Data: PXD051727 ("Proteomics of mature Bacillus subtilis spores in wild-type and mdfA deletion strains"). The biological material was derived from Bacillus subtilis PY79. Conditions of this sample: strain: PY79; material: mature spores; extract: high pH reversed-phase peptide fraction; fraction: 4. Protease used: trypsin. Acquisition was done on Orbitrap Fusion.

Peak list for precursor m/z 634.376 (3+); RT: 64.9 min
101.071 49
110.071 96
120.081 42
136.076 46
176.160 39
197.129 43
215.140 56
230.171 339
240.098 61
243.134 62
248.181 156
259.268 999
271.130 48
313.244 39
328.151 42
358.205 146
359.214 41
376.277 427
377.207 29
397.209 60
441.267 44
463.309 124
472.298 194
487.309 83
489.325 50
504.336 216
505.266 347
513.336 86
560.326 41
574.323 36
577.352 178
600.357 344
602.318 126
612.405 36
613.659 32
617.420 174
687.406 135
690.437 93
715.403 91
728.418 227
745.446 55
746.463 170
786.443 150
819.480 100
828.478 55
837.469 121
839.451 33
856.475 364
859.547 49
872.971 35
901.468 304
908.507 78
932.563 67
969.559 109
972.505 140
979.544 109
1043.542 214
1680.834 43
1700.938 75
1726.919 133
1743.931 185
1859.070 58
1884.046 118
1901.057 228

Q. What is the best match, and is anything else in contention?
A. (tmt)-ELQQQIIELNSK(tmt)
Confidence in the match: 0.99

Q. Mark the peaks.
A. 101.07 = imm. Q, 230.17 = intact tag, 359.21 = b1, 376.28 = y1, 463.31 = y2, 472.30 = b2, 560.33 = y3-NH3, 577.35 = y3, 600.36 = b3, 690.44 = y4, 728.42 = b4, 819.48 = y5, 828.48 = a5, 839.45 = b5-NH3, 856.48 = b5, 932.56 = y6, 969.56 = b6
Probable co-eluting peptide: (tmt)-M(ox)QPLADAAIELQK(tmt), 3+, precursor 634.70. Ions: 504.34 = y2, 505.27 = b2, 602.32 = b3, 617.42 = y3, 715.40 = b4, 746.46 = y4, 786.44 = b5, 859.55 = y5, 901.47 = b6, 972.51 = b7, 1043.54 = b8